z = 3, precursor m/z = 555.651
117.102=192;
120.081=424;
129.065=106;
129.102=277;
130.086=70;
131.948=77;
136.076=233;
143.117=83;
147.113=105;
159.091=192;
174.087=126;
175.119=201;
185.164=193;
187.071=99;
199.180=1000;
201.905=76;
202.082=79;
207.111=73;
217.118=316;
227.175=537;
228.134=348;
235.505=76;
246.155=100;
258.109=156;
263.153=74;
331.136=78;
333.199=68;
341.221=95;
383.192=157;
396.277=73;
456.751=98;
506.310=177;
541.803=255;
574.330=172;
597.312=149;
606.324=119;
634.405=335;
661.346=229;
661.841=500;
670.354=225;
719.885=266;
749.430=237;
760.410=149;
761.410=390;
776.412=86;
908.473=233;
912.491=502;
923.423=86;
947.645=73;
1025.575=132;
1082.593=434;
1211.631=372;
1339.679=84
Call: ILVQEGIYDKFIAR - 99%
Molecular formula: C78H125N19O21
Bond coverage: 11 of 13
Protein: Aldehyde dehydrogenase (ASPBRDRAFT_194438, A0A1L9UPC5)
Position in protein: 305-318
Stretches of unproven order: F11-I12
Ion assignments:
175.119  y1
246.155  y2
506.310  y4
634.405  y5
749.430  y6
912.491  y7
456.751  y7++
1025.575  y8
1082.593  y9
541.803  y9++
1211.631  y10
606.324  y10++
670.354  y11++
719.885  y12++
227.175  b2
597.312  y10-H2O++
661.346  y11-H2O++
661.841  y11-NH3++
199.180  a2
187.071  internal EG
228.134  internal VQ
258.109  internal QE
341.221  internal LVQ
120.081  immonium F
136.076  immonium Y

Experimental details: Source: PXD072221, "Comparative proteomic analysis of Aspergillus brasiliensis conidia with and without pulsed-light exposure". The sample was taken from Aspergillus brasiliensis CBS 101740. Conditions of this sample: strain: CBS 101740; material: conidia; treatment: untreated control; dose: 0 J/cm2. The proteins had been digested by trypsin. Mass spectrometer: Q Exactive HF.